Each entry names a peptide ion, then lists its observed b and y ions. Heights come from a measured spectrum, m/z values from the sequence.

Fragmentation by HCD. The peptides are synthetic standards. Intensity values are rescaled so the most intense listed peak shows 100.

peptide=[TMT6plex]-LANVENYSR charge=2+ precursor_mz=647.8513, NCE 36
175.119;63 y1
262.151;9 y2
343.254;53 b1
414.291;32 b2
425.214;10 y3
528.334;60 b3
539.257;52 y4
627.403;51 b4
668.300;14 y5
756.445;67 b5
767.368;11 y6
870.488;71 b6
881.411;35 y7
952.448;100 y8
1033.552;22 b7
1120.584;28 b8

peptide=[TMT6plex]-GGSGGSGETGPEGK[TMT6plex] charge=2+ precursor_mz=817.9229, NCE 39
287.192;14 b1
344.213;10 b2
376.276;39 y1
431.245;10 b3
433.297;62 y2
488.267;10 b4
545.288;9 b5
632.320;14 b6
659.393;25 y4
689.342;13 b7
716.414;40 y5
817.462;100 y6
919.432;20 b9
976.453;24 b10
1003.526;13 y8
1202.549;18 b12

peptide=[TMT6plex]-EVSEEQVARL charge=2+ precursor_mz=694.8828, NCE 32
288.203;7 y2
359.213;87 b1
458.281;40 b2
545.313;13 b3
586.367;40 y5
629.335;100 b9(2+)
674.356;47 b4
715.410;27 y6
803.398;33 b5
931.457;47 b6
1030.553;40 y9
1101.562;7 b8

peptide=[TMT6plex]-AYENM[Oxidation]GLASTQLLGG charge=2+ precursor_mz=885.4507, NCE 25
246.145;13 y3
301.207;7 b1
359.229;13 y4
464.271;9 b2
487.287;7 y5
593.313;11 b3
707.356;17 b4
911.413;43 b6
1024.497;78 b7
1095.534;100 b8
1182.566;26 b9
1283.614;15 b10
1411.672;20 b11
1524.757;7 b12

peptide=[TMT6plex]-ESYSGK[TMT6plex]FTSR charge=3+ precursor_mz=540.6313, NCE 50
175.119;100 y1
262.151;24 y2
359.213;66 b1
363.199;13 y3
446.245;74 b2
462.777;1 y6(2+)
506.293;3 y7(2+)
510.267;16 y4
555.813;18 b6(2+)
587.825;2 y8(2+)
609.308;29 b3
629.348;2 b7(2+)
631.341;3 y9(2+)
696.340;20 b4
753.362;20 b5
1011.578;4 y7
1174.642;2 y8

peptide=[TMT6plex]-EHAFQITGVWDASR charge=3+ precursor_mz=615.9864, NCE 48
175.119;29 y1
248.639;63 b2(2+)
262.151;6 y2
284.158;30 b3(2+)
333.188;45 y3
357.692;6 b4(2+)
359.213;63 b1
421.722;6 b5(2+)
448.215;9 y4
478.264;1 b6(2+)
496.272;100 b2
567.309;67 b3
634.294;11 y5
714.377;17 b4
733.363;3 y6
790.384;8 y7
842.436;4 b5
891.432;8 y8
1004.516;2 y9

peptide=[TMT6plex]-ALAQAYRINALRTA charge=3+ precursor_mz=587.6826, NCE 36
191.103;46 y2
301.207;40 b1
347.204;15 y3
414.291;35 b2
457.780;8 y8(2+)
460.288;19 y4
485.328;98 b3
502.298;58 b7(2+)
531.325;52 y5
539.312;8 y9(2+)
558.840;25 b8(2+)
574.830;6 y10(2+)
613.387;62 b4
615.861;60 b9(2+)
638.860;15 y11(2+)
645.368;77 y6
651.380;100 b10(2+)
674.378;19 y12(2+)
684.424;83 b5
707.922;71 b11(2+)
730.920;31 y13(2+)
758.452;79 y7
847.488;12 b6

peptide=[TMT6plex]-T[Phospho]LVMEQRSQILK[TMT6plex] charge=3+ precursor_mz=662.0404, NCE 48
376.276;100 y1
411.184;15 b1
487.321;4 y6(2+)
489.360;74 y2
524.268;4 b2
551.351;28 y7(2+)
602.444;26 y3
615.872;3 y8(2+)
623.337;13 b3
681.392;11 y9(2+)
730.502;9 y4
730.926;8 y10(2+)
754.377;4 b4
787.469;6 y11(2+)
817.534;19 y5

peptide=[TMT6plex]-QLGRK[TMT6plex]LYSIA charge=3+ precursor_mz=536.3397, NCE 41
203.139;33 y2
342.721;28 b4(2+)
358.229;100 b1
471.313;41 b2
521.350;8 b5(2+)
528.334;28 b3
568.853;21 y8(2+)
577.892;10 b6(2+)
625.395;44 y9(2+)
659.424;18 b7(2+)
684.435;18 b4
702.940;21 b8(2+)
923.576;8 y6

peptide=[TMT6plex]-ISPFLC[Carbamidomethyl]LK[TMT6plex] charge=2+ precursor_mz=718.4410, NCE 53
343.254;100 b1
376.276;51 y1
430.286;60 b2
489.360;18 y2
527.339;5 b3
649.390;14 y3
674.407;16 b4
762.474;6 y4
787.492;3 b5
909.543;1 y5
1006.596;2 y6

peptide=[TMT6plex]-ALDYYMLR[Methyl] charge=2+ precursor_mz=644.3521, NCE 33
189.135;89 y1
301.207;39 b1
302.219;6 y2
414.291;22 b2
433.259;4 y3
529.318;100 b3
596.323;5 y4
692.382;38 b4
759.386;83 y5
855.445;55 b5
874.413;14 y6
986.485;66 b6
987.497;48 y7
1099.570;30 b7

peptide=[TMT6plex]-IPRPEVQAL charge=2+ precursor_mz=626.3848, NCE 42
132.102;22 y1
203.139;12 y2
331.198;3 y3
343.254;100 b1
347.234;3 b4(2+)
411.755;47 b5(2+)
430.266;2 y4
440.307;4 b2
461.290;8 b6(2+)
525.319;30 b7(2+)
560.837;7 b8(2+)
596.408;3 b3
656.361;9 y6
822.503;9 b5
909.515;51 y8
921.572;4 b6
1049.630;4 b7

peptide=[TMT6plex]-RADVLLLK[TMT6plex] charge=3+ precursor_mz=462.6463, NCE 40
193.639;5 b1(2+)
229.158;1 b2(2+)
286.671;100 b3(2+)
336.206;11 b4(2+)
376.276;27 y1
386.271;2 b1
392.748;12 b5(2+)
449.290;5 b6(2+)
489.360;27 y2
572.335;13 b3
602.444;12 y3
671.404;7 b4
715.528;3 y4
784.488;7 b5
814.596;3 y5
897.572;4 b6

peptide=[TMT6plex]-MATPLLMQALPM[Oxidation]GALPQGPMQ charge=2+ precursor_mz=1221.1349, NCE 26
147.076;2 y1
278.117;2 y2
375.170;8 y3
432.191;18 y4
432.248;1 b2
533.295;5 b3
560.250;1 y5
657.302;100 y6
743.432;3 b5
770.387;9 y7
856.516;5 b6
898.445;2 y9
987.557;5 b7
1115.615;5 b8
1142.533;24 y11
1186.653;12 b9
1255.617;2 y12
1299.737;46 b10
1543.825;1 b12
1671.883;3 b14
1784.967;12 b15